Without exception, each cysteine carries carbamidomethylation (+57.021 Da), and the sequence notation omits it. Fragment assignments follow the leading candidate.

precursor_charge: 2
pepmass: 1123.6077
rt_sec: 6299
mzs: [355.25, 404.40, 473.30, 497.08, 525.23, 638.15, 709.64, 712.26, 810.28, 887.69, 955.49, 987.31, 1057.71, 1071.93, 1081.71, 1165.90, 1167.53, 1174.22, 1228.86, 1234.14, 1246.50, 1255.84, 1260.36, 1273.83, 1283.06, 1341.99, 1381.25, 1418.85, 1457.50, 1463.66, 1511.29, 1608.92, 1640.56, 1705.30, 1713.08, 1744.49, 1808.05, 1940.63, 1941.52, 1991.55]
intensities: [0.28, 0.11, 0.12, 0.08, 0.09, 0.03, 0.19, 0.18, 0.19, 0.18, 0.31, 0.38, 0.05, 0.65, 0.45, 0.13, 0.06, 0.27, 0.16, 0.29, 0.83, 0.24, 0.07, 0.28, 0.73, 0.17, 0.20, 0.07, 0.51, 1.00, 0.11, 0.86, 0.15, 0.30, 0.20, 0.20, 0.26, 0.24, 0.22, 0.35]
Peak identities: y4 (404.40), y9 (887.69), y13 (1273.83), y16 +ATY (1608.92), b4 (355.25), b6 +AV (525.23), b8 +LA (709.64), b9 +T (810.28), b13 (1260.36), y13-H2O (1255.84), y14-H2O (1418.85), b10-H2O (955.49), a6 (497.08)
Leading candidate: [-17.0265]-QADGAVLATYGETVVLATVVSAK
Reliability: high
Modified residues: cyclisation to pyroglutamate on the N-terminus
Molecular formula: C100H164N24O34
Precursor mass error: +7.4 ppm
Bond coverage: 9 of 22
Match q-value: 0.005
From protein: Polyribonucleotide nucleotidyltransferase (pnp, B5ZW24)
Residues: 26-48
Taxon: Rhizobium leguminosarum

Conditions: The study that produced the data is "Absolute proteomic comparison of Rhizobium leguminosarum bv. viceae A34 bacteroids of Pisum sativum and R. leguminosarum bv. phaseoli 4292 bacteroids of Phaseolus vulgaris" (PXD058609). The sample: material: root nodule bacteroids. Enzyme used for proteolysis: trypsin. Instrument: LTQ Orbitrap, CID. The fragment scans are low resolution (about ±0.5 m/z).